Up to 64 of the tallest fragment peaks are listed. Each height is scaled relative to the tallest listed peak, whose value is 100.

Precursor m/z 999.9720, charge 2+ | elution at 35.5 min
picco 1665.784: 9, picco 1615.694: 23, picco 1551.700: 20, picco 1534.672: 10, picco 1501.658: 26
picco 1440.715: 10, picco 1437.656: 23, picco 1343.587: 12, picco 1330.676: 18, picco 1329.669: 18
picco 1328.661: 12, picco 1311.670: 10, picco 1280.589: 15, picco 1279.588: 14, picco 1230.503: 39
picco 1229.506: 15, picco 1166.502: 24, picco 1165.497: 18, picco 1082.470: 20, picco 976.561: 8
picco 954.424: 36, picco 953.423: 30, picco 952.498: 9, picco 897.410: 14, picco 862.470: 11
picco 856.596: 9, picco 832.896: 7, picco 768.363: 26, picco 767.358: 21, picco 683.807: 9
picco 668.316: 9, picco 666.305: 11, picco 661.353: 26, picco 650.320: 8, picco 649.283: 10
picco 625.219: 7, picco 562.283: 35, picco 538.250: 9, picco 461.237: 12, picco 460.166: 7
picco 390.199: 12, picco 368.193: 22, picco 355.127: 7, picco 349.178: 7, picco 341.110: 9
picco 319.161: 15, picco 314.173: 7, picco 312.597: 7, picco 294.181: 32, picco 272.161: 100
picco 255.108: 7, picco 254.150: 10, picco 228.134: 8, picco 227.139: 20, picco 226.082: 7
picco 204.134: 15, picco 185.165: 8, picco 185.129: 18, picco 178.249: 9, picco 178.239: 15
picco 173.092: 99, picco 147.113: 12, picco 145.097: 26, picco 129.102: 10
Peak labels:
mz,ion
129.102,y1-H2O
145.097,a2
147.113,y1
173.092,b2
254.150,b3-H2O
272.161,b3
294.181,y2
538.250,y4
649.283,y5-NH3
666.305,y5
767.358,y6
953.423,y8
1082.470,y9
1165.497,y10-CH4SO
1166.502,y10-CH4SO isotope
1229.506,y10
Suggested sequence: TAVLNGTIM(ox)EGETQEDFK
Assignment confidence: confident
PTMs: oxidation on M9
Monoisotopic mass: 1997.9252 Da
Error: +2.1 ppm
Share of listed intensity explained: 39%
Bonds covered: 10 of 17
Measured neutral mass: 1997.929 Da
Residues whose order the peaks leave open: T1-A2, L4-I8, G11-E12, E15-D16

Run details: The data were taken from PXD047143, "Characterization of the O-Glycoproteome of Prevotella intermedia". Sample species: Prevotella intermedia ATCC 25611 = DSM 20706. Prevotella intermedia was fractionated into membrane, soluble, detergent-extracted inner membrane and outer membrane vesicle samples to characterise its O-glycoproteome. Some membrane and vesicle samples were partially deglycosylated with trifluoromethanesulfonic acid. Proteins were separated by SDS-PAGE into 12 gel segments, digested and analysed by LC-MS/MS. Sample details: strain: ATCC 25611. Peptides were produced with trypsin as the protease. MS instrument: Orbitrap Fusion Lumos | fragmentation: HCD.